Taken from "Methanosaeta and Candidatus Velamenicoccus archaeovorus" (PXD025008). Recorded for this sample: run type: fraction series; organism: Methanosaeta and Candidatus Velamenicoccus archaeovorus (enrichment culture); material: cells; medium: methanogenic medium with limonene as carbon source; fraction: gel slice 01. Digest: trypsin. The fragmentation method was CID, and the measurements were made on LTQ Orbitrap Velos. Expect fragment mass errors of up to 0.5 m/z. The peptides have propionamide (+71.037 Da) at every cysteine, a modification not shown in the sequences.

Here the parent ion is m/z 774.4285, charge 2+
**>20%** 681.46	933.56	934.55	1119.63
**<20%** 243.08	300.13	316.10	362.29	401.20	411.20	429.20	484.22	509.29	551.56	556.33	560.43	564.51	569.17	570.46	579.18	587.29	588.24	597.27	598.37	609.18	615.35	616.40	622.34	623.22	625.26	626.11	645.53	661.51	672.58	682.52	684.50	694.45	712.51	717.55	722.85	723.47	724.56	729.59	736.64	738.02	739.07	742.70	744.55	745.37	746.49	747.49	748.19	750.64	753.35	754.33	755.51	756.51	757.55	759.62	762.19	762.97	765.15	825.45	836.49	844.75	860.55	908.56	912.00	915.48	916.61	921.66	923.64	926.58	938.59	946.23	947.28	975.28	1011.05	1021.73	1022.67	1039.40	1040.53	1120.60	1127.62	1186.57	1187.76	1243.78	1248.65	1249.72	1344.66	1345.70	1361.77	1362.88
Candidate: SVLEWPLTIFGTGK
Estimated probability: 0.99
PTMs: none
Chemical formula: C74H114N16O20
Monoisotopic mass: 1546.8395 Da
Mass error: +1.9 ppm
Matched intensity: 75%
Bonds covered: 9 of 13
Neutral mass: 1546.842 Da
Peak assignments: y5 = 509.29 | y6 = 622.34 | y7 = 723.47 | y8 = 836.49 | y9 = 933.56 | y10 = 1119.63 | y10^2+ = 560.43 | y11 = 1248.65 | y12 = 1361.77 | y12^2+ = 681.46 | b3 = 300.13 | b4 = 429.20 | b5 = 615.35 | b7 = 825.45 | b8 = 926.58 | b10 = 1186.57 | y9-H2O = 915.48 | b4-H2O = 411.20 | b5-H2O = 597.27 | b9-H2O = 1021.73 | a5 = 587.29 | b5-H2O iso1 = 598.37 | b5 iso1 = 616.40 | y6 iso1 = 623.22 | y7 iso1 = 724.56 | y9 iso1 = 934.55 | b9-H2O iso1 = 1022.67 | y10 iso1 = 1120.60 | b10 iso1 = 1187.76 | y11 iso1 = 1249.72 | y12 iso1 = 1362.88